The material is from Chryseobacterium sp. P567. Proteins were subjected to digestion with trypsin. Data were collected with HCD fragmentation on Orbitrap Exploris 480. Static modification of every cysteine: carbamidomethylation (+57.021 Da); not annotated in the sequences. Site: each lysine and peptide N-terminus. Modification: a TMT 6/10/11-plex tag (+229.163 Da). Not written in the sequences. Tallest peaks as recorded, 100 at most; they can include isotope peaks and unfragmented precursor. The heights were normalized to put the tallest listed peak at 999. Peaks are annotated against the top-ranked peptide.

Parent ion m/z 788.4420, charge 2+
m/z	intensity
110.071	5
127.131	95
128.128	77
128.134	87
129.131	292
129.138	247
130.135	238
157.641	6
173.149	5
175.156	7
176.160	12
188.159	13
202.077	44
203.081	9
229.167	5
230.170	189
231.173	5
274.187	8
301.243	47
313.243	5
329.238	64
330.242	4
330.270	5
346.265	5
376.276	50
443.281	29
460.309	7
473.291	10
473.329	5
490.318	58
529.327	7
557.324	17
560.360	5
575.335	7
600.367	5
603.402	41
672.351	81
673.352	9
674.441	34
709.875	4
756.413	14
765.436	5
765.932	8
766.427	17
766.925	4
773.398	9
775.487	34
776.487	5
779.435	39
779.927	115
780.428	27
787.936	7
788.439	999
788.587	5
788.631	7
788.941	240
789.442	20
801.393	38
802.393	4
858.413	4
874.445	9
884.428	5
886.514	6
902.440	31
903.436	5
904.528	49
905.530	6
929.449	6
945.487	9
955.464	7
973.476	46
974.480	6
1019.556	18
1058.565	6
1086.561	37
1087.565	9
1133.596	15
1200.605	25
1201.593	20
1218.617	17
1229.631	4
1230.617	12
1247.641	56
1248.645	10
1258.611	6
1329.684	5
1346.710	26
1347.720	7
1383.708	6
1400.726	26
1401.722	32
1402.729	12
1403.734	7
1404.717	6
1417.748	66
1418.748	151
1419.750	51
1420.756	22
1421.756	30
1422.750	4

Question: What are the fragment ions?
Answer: 788.439 precursor^2, 129.131 tag reporter, 129.138 tag reporter, 788.941 precursor^2 isotope, 130.135 tag reporter, 230.170 intact tag, 779.927 precursor-17^2, 127.131 tag reporter, 128.134 tag reporter, 672.351 b4, 128.128 tag reporter, 329.238 b1, 490.318 y2, 1247.641 y9, 376.276 y1, 904.528 y6, 301.243 a1, 973.476 b7, 603.402 y3, 779.435 precursor-18^2, 801.393 b5, 1086.561 b8, 674.441 y4, 775.487 y5, 902.440 b6, 443.281 b2, 780.428 precursor-17^2 isotope, 1200.605 b9, 789.442 precursor^2 2nd isotope, 1019.556 y7, 557.324 b3, 1133.596 y8, 1230.617 y9-17, 473.291 y2-17, 1248.645 y9 isotope, 945.487 a7, 773.398 a5, 673.352 b4 isotope, 874.445 a6, 1087.565 b8 isotope, 529.327 a3, 955.464 b7-18, 886.514 y6-18, 974.480 b7 isotope, 905.530 y6 isotope, 1058.565 a8, 231.173 intact tag isotope, 884.428 b6-18, 776.487 y5 isotope, 903.436 b6 isotope, 802.393 b5 isotope, 1229.631 y9-18, 330.242 b1 isotope

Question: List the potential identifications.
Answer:
1. VNNDETALNK [0.99]

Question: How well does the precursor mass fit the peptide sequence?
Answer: Referenced to the computed m/z of 788.4408, the error is +1.6 ppm.

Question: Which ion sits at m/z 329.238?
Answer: That's b1 at m/z 329.238, in other words the first residue (V), charge 1+.

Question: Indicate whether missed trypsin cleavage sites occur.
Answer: Missed sites: 0.

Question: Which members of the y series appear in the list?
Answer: y1, y2, y3, y4, y5, y6, y7, y8 and y9.